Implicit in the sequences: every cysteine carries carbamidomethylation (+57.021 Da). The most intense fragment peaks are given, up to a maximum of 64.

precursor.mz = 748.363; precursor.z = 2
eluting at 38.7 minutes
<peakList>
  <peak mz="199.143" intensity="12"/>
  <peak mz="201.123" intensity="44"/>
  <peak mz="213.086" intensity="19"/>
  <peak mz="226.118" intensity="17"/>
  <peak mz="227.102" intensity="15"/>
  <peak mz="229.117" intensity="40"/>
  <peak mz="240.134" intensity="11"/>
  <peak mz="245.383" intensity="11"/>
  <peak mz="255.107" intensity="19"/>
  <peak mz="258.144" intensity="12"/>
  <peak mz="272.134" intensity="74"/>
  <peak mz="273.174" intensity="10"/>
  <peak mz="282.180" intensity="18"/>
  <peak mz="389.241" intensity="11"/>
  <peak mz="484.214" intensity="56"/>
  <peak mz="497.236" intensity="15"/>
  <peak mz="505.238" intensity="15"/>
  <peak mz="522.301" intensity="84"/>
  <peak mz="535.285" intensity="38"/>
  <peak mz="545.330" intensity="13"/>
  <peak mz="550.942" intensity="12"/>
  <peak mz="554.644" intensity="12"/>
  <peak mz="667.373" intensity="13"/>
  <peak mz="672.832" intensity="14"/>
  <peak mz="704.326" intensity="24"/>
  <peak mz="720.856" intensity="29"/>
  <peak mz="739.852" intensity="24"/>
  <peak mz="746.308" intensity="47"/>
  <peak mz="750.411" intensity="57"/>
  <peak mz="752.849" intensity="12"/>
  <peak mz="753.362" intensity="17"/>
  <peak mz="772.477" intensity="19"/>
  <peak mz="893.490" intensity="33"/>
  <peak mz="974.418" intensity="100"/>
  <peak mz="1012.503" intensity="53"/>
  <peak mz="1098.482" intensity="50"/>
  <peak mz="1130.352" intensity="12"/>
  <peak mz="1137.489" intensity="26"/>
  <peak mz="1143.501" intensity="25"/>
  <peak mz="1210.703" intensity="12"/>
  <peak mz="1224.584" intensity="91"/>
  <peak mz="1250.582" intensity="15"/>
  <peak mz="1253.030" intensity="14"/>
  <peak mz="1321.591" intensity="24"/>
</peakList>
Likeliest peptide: RDPDFDLDYIAR
Estimated probability: 99%
Monoisotopic mass: 1494.7103 Da
Backbone bonds with an ion: 6 of 11
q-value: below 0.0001
Protein: Membrane-spanning ATPase-like protein (CTHT_0034230, G0S654)
Organism: Chaetomium thermophilum
Interpreted peaks: 974.418: b8 | 1224.584: y10 | 522.301: y4 | 272.134: b2 | 750.411: y6 | 484.214: b4 | 1012.503: y8 | 746.308: b6 | 201.123: int DL-CO | 229.117: int DL | 1137.489: b9 | 739.852: precursor-NH3 2+ | 1321.591: b11 | 255.107: b2-NH3 | 213.086: int DP

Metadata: This sample is of Thermochaetoides thermophila origin. Experimental condition: material: purified mitochondrial complex I. enzyme=trypsin. Spectra were recorded on Orbitrap Fusion Lumos using HCD fragmentation.